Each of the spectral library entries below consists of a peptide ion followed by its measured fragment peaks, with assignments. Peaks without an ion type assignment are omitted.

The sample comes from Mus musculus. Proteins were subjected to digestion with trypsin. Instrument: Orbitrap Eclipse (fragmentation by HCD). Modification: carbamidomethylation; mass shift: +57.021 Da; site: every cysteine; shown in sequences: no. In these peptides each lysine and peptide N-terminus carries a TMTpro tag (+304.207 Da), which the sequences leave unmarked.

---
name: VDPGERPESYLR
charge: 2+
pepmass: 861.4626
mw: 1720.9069
mass: [175.119, 305.215, 404.283, 440.225, 460.752, 519.310, 538.299, 593.304, 593.797, 602.310, 666.322, 764.394, 852.456, 852.948, 1185.602, 1186.586, 1203.612]
int: [0.07, 0.02, 0.03, 0.03, 0.02, 0.27, 0.05, 0.03, 0.07, 1.00, 0.03, 0.09, 0.03, 0.13, 0.04, 0.13, 0.25]
ann: ["y(1)", "cleaved tag", "b(1)", "internal-PGER", "y(7)++", "b(2)", "y(4)", "y(10)-H2O++", "y(10)-NH3++", "y(10)++", "internal-PGERPE", "y(6)", "p-H2O++", "p-NH3++", "y(10)-H2O", "y(10)-NH3", "y(10)"]
Assignment confidence: 99%

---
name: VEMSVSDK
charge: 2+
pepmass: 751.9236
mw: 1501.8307
mass: [305.215, 376.288, 404.283, 451.320, 533.326, 566.347, 636.372, 653.379, 664.367, 733.386, 742.918, 822.470, 832.453, 839.478, 850.466, 937.500, 970.520, 1052.526, 1099.562]
int: [0.50, 0.30, 0.68, 1.00, 0.55, 0.16, 0.09, 0.56, 0.37, 0.16, 0.15, 0.12, 0.14, 0.29, 0.46, 0.23, 0.32, 0.66, 0.42]
ann: ["cleaved tag", "a(1)", "b(1)", "y(1)", "b(2)", "y(2)", "a(3)", "y(3)", "b(3)", "b(4)-H2O", "p-H2O++", "a(5)", "b(5)-H2O", "y(5)", "b(5)", "b(6)", "y(6)", "b(7)", "y(7)"]
Assignment confidence: 99%